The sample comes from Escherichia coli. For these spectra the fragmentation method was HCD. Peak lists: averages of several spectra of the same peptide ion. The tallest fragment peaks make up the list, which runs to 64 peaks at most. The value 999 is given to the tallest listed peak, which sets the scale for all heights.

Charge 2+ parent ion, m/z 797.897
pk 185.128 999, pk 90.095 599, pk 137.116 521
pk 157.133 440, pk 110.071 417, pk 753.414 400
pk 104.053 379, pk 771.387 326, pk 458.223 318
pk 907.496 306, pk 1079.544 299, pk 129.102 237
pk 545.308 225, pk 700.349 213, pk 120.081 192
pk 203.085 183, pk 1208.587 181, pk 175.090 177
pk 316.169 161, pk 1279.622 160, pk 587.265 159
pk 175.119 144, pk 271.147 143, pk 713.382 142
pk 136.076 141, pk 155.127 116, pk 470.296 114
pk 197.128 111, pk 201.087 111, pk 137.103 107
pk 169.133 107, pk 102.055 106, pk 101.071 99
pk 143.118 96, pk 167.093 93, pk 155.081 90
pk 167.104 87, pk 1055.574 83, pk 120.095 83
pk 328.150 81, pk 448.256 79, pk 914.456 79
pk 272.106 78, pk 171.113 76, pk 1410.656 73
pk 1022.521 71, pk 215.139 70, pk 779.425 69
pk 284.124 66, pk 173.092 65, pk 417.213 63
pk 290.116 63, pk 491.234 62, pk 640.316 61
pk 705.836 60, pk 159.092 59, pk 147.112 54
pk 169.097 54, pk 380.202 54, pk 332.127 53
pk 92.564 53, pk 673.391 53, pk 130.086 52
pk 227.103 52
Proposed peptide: ALMAEGDK[+8.0142]AIEGTDR[+10.0083]
Confidence: 99%
Elemental formula: C52[13C]12H109N13[15N]6O25S
Theoretical neutral mass: 1593.7787 Da
Cleavages seen: 11 of 14
Stretches of unproven order: A1-L2, G12-D14
Peak assignments:
458.223 → y4+
587.265 → y5+
700.349 → y6+
771.387 → y7+
907.496 → y8+
1022.521 → y9+
1079.544 → y10+
1208.587 → y11+
1279.622 → y12+
640.316 → y12++
185.128 → b2+
316.169 → b3+
1410.656 → b14+
705.836 → b14++
157.133 → a2+
173.092 → int AE-CO
175.090 → int MA-CO
201.087 → int AE
203.085 → int MA
332.127 → int MAE
380.202 → int GDK[+8.0142]A
102.055 → immonium E
104.053 → immonium M